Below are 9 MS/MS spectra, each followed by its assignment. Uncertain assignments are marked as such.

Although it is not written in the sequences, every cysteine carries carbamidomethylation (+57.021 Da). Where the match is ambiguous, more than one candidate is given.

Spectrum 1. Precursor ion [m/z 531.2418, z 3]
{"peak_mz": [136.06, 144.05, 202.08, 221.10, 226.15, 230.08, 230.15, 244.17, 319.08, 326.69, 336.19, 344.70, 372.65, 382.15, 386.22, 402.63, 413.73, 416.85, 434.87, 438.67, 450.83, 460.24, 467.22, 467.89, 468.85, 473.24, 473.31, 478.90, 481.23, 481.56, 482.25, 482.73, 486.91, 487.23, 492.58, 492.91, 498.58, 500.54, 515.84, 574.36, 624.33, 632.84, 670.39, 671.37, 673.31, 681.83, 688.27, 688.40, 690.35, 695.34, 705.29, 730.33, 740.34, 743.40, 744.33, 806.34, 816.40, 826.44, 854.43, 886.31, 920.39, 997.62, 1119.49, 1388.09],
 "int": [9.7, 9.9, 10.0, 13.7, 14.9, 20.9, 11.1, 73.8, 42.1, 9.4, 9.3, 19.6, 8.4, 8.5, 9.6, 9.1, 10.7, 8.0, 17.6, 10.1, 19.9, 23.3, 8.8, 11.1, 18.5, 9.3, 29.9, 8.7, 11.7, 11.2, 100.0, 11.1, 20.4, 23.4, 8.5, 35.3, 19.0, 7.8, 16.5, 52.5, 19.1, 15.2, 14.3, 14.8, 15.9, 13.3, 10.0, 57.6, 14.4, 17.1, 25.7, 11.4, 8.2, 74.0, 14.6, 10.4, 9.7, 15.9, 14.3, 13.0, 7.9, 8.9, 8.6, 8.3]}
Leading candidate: NDSRS(ph)YTNTTKPK
Estimated confidence: 0.65
Alternative assignments: NDS(ph)RSYTNTTKPK (0.30)
Measured neutral mass: 1590.704 Da
Peak labels, taking the likeliest candidate: 244.17: y2, 473.31: y4, 574.36: y5, 688.40: y6, 344.70: y6 2+, 681.83: y11 2+, 230.08: b2, 226.15: y2-H2O, 670.39: y6-H2O, 671.37: y6-NH3, 336.19: y6-NH3 2+, 386.22: y7-H2O 2+, 632.84: y11-H3PO4 2+, 673.31: y11-NH3 2+, 690.35: y12-H3PO4 2+, 730.33: y12-H2O 2+, 705.29: b6-H3PO4, 806.34: b7-H3PO4, 886.31: b7-H2O, 920.39: b8-H3PO4, 202.08: a2, 498.58: precursor-H3PO4 3+

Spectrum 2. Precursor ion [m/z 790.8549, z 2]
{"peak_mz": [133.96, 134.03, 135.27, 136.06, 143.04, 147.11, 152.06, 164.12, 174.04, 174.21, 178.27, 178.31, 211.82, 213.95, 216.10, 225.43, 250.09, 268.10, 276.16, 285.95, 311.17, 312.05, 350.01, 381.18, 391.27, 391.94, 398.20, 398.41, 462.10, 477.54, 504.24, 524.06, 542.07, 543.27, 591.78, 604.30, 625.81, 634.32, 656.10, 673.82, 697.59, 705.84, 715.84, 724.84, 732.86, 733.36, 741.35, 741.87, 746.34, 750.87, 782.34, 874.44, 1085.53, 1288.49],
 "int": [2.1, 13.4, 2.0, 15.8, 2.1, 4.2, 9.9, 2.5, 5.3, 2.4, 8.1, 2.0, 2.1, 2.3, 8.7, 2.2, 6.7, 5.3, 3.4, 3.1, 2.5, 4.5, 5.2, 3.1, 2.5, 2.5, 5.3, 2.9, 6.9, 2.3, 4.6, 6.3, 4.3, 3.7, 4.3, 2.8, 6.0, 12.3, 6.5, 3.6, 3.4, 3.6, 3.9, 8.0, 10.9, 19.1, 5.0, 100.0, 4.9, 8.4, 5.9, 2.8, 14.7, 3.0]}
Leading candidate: TNLS(ph)PNKNQNNEK
Estimated confidence: 0.99
Mass error: -2.5 ppm
Intensity explained: 45%
Bonds covered: 7 of 12
Measured neutral mass: 1579.695 Da
Residues whose order the peaks leave open: T1-N2, L3-S4, P5-N6, N8-Q9
Peak labels: 147.11: y1, 276.16: y2, 504.24: y4, 746.34: y6, 874.44: y7, 1085.53: y9, 543.27: y9 2+, 216.10: b2, 634.32: y11-H3PO4 2+, 311.17: b3-H2O, 398.20: b4-H3PO4, 604.30: b11-H3PO4 2+, 741.87: precursor-H3PO4 2+, 782.34: precursor-NH3 2+

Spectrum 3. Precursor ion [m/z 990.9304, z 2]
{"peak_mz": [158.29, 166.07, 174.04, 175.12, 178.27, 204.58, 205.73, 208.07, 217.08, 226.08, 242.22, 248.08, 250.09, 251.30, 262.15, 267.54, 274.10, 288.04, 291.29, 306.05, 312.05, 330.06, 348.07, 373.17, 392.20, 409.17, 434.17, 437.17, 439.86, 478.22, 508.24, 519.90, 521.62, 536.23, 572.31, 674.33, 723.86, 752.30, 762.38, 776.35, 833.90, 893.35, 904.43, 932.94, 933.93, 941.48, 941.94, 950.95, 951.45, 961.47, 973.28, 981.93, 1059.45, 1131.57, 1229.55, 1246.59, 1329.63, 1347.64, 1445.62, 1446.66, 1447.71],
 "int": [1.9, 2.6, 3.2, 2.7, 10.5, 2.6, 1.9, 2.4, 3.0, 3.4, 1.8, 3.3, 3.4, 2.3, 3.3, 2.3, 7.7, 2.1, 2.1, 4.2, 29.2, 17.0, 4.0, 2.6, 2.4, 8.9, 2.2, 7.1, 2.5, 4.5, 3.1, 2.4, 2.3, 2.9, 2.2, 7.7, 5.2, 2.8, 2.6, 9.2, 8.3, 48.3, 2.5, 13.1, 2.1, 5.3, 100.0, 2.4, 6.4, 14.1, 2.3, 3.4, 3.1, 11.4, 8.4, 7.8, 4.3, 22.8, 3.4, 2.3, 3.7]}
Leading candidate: SEGYVTDGLGKTQS(ph)SESR
Estimated confidence: 0.60
Alternative assignments: SEGYVTDGLGKT(ph)QSSESR (0.35)
Measured neutral mass: 1979.846 Da
Peak labels, taking the likeliest candidate: 175.12: y1, 262.15: y2, 478.22: y4, 1059.45: y9, 1229.55: y11, 1445.62: y13, 217.08: b2, 274.10: b3, 437.17: b4, 536.23: b5, 752.30: b7, 776.35: y7-H3PO4, 961.47: y9-H3PO4, 1131.57: y11-H3PO4, 1246.59: y12-H3PO4, 1347.64: y13-H3PO4, 674.33: y13-H3PO4 2+, 723.86: y14-H3PO4 2+, 833.90: y16-H3PO4 2+, 409.17: a4, 508.24: a5, 941.94: precursor-H3PO4 2+, 373.17: int. VTDG

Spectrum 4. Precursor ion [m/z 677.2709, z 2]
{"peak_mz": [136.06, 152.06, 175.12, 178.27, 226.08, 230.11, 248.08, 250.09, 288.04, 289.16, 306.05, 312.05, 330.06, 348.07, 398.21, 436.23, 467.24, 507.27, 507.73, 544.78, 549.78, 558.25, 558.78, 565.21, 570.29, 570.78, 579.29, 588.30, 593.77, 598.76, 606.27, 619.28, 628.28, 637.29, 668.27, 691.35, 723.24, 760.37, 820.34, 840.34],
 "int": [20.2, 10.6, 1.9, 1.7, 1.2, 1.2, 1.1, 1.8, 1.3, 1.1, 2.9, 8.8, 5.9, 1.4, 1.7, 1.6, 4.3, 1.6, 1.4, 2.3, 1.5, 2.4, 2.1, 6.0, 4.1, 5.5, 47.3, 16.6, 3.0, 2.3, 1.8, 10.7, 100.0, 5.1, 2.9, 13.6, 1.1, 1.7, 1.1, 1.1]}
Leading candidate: S(ph)ATRS(ph)PSAFNR
Estimated confidence: 0.99
Mass error: -0.2 ppm
Intensity explained: 47%
Bonds covered: 8 of 10
Measured neutral mass: 1352.527 Da
Residues whose order the peaks leave open: R4-S5, P6-S7
Peak labels: 175.12: y1, 289.16: y2, 436.23: y3, 507.27: y4, 691.35: y6, 507.73: y8 2+, 558.25: y9 2+, 593.77: y10 2+, 760.37: y7-H3PO4, 840.34: y7-H2O, 544.78: y10-H3PO4 2+, 398.21: b4-H3PO4, 565.21: b5-H3PO4, 820.34: b8-H3PO4, 628.28: precursor-H3PO4 2+, 668.27: precursor-H2O 2+

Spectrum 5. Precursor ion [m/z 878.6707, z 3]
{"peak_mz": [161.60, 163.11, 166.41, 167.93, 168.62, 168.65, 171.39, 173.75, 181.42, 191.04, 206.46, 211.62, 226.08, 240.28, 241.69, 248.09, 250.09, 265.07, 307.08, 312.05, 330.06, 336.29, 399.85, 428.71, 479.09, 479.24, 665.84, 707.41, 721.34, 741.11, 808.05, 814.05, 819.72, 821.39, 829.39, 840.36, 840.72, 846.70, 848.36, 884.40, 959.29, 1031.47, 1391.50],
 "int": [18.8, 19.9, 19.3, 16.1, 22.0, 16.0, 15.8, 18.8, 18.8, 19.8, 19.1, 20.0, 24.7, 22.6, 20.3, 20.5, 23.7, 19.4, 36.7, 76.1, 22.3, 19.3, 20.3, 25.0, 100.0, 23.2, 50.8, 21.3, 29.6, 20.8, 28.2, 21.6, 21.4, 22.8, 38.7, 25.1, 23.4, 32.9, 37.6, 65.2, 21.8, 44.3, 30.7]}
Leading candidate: no reliable match
Measured neutral mass: 2632.990 Da

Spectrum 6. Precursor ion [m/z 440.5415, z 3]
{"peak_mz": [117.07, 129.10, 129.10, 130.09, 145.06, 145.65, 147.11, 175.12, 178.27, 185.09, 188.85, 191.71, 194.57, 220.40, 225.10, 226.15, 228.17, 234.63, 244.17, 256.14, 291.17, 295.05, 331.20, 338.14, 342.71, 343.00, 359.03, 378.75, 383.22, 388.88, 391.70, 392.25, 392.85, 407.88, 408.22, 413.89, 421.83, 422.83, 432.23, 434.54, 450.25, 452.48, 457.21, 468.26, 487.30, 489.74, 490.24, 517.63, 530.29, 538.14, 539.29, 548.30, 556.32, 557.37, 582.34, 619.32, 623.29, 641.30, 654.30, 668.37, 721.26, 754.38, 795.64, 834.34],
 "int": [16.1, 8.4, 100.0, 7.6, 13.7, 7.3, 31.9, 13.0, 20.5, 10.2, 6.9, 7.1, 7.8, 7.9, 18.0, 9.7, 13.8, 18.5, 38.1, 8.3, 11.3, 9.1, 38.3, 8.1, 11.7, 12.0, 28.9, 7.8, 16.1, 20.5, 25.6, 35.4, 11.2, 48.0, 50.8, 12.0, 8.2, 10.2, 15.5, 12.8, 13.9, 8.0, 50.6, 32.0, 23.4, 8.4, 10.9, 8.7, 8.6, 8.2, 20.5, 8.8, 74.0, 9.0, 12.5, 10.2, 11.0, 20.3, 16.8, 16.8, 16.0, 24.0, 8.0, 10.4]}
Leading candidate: GSSRS(ph)PSLHSPK
Estimated confidence: 0.80
Alternative assignments: GSS(ph)RSPSLHSPK (0.15)
Measured neutral mass: 1318.603 Da
Peak labels, taking the likeliest candidate: 147.11: y1, 244.17: y2, 331.20: y3, 468.26: y4, 234.63: y4 2+, 291.17: y5 2+, 668.37: y6, 383.22: y7 2+, 145.06: b2, 129.10: y1-H2O, 130.09: y1-NH3, 226.15: y2-H2O, 450.25: y4-H2O, 539.29: y10-H3PO4 2+, 623.29: y11-NH3 2+, 457.21: b5-H3PO4, 641.30: b7-H3PO4, 721.26: b7-H2O, 754.38: b8-H3PO4, 834.34: b8-H2O, 489.74: b10-H3PO4 2+, 117.07: a2, 407.88: precursor-H3PO4 3+, 434.54: precursor-H2O 3+, 185.09: int. PS, 225.10: int. HS, 619.32: int. PSLHSP, 408.22: precursor-H3PO4 3+ isotope

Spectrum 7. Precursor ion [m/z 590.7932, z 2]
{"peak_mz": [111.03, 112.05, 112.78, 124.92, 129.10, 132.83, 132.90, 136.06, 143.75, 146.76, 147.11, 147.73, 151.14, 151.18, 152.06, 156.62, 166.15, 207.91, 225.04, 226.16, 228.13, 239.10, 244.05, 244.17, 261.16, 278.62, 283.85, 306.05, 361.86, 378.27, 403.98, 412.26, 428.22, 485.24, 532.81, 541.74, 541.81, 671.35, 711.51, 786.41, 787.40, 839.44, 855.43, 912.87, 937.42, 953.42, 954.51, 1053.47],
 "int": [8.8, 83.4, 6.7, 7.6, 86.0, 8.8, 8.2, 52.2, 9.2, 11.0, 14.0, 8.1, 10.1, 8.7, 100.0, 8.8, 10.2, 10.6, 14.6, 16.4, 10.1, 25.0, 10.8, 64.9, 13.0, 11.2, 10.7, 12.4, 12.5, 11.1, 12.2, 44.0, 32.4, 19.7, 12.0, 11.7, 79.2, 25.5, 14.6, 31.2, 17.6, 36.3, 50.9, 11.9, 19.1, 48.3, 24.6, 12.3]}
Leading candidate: KVTQMT(ph)PAPK
Estimated confidence: 0.90
Alternative assignments: KVT(ph)QMTPAPK (0.10)
Mass error: -0.4 ppm
Intensity explained: 46%
Bonds covered: 4 of 9
Measured neutral mass: 1179.572 Da
Residues whose order the peaks leave open: K1-V2, T3-T6, P7-A8
Peak labels, taking the likeliest candidate: 147.11: y1, 244.17: y2, 412.26: y4, 953.42: y8, 937.42: b8, 129.10: y1-H2O, 226.16: y2-H2O, 855.43: y8-H3PO4, 428.22: y8-H3PO4 2+, 954.51: y9-H3PO4, 671.35: b6-H3PO4, 839.44: b8-H3PO4, 541.81: precursor-H3PO4 2+

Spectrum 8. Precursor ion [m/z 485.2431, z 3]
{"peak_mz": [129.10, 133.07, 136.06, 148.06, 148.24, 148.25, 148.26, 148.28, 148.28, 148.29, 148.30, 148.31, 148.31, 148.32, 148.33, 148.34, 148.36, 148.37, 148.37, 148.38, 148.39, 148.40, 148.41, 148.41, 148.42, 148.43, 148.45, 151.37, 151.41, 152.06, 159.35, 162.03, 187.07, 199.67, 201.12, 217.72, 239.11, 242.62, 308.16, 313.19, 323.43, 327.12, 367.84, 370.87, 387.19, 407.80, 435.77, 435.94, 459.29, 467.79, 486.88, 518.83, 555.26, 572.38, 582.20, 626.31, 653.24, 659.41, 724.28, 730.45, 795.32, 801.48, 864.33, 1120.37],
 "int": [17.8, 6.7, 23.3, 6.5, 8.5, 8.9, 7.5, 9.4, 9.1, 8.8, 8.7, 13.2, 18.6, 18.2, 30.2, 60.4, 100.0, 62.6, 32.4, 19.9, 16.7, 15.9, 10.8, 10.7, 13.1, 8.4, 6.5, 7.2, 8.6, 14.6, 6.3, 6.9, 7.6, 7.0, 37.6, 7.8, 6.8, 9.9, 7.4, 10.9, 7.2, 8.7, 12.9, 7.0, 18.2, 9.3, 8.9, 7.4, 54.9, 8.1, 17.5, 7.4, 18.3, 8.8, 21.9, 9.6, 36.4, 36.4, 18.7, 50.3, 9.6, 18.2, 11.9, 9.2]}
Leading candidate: unknown
Measured neutral mass: 1452.707 Da

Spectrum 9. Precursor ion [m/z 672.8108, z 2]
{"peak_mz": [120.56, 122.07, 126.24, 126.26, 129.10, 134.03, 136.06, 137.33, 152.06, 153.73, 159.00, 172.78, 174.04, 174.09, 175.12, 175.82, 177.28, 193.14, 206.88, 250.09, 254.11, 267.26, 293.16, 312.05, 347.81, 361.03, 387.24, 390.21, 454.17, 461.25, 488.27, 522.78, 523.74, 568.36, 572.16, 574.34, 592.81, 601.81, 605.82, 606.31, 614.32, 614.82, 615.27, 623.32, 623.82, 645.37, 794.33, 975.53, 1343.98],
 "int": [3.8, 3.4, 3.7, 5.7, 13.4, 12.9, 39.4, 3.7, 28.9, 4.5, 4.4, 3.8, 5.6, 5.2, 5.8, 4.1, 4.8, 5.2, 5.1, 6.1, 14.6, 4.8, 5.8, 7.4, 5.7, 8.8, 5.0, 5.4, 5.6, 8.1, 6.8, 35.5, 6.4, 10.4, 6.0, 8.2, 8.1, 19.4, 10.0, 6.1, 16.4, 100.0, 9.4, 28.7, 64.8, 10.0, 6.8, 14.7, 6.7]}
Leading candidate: TTS(ph)SDKAIASQR
Estimated confidence: 0.80
Alternative assignments: T(ph)TSSDKAIASQR (0.15)
Measured neutral mass: 1343.607 Da
Peak labels, taking the likeliest candidate: 175.12: y1, 390.21: y3, 461.25: y4, 574.34: y5, 645.37: y6, 387.24: y7 2+, 975.53: y9, 488.27: y9 2+, 572.16: b5, 522.78: y10-H3PO4 2+, 623.82: precursor-H3PO4 2+

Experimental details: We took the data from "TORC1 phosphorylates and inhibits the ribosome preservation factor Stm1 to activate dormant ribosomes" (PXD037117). Species in the dataset: Saccharomyces cerevisiae and Homo sapiens. The study asks how TORC1 controls dormant ribosomes held by the preservation factor Stm1 under rapamycin or nitrogen starvation, and whether TORC1 phosphorylates Stm1 on re-feeding; the mammalian ortholog SERBP1 is also studied. Spectra from Orbitrap Fusion Lumos.